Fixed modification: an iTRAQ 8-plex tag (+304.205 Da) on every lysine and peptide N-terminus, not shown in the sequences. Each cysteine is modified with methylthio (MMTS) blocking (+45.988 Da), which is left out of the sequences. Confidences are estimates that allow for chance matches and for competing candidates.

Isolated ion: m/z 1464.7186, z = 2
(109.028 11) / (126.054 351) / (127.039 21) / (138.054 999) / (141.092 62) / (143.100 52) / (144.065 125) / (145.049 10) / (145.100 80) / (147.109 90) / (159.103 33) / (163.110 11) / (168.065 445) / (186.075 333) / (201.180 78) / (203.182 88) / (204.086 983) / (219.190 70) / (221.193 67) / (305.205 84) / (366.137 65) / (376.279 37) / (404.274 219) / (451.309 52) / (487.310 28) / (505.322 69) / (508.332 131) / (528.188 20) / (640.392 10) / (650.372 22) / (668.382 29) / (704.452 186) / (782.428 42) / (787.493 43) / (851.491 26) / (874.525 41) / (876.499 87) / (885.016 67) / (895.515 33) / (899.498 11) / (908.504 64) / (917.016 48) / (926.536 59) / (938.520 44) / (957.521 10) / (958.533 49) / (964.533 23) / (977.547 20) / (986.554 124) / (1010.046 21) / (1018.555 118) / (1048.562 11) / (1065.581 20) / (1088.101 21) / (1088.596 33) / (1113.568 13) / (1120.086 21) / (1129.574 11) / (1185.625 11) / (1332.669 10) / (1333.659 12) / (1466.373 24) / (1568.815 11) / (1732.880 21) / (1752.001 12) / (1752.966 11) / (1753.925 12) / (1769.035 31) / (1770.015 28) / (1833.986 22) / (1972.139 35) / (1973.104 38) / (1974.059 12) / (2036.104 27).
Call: VTYN[Glycan:HexNAc3Hex3]LSM[Oxidation]PVGK
ID confidence: probable, 90%
Lower-ranked matches: n/a
Mods: an N-glycan of composition HexNAc3Hex3 on N4 and oxidation on M7
Elemental formula: C110[13C]14H206N22[15N]2O53S
Calculated monoisotopic mass: 2927.4293 Da
Observed mass: 2927.423 Da
Annotation: 138.054 is ox HexNAc fragment, 204.086 is ox HexNAc, 168.065 is ox HexNAc-2H2O, 186.075 is ox HexNAc-H2O, 404.274 is b1, 704.452 is y4, 508.332 is y2, 144.065 is ox HexNAc fragment, 1018.555 is Y1++, 505.322 is b2, 366.137 is ox HexHexNAc, 451.309 is y1, 917.016 is Y0++, 938.520 is y6, 787.493 is y5-CH4SO, 782.428 is b4, 874.525 is y6-CH4SO, 376.279 is a1, 895.515 is b5, 668.382 is b3, 487.310 is b2-H2O, 2036.104 is Y1, 851.491 is y5, 964.533 is b6-H2O, 650.372 is b3-H2O, 1120.086 is Y2++, 528.188 is ox Hex2HexNAc, 1065.581 is b7-CH4SO, 1129.574 is b7, 640.392 is a3

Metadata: The sample comes from Trichinella pseudospiralis. Excretory-secretory products of muscle larvae from three geographic isolates of Trichinella pseudospiralis (Russia, USA, Australia) were compared by iTRAQ-based quantitative proteomics. Each isolate was labelled with two iTRAQ channels, and all six were pooled, so every run holds all isolates. The digestion used trypsin. Acquisition was done on Q Exactive.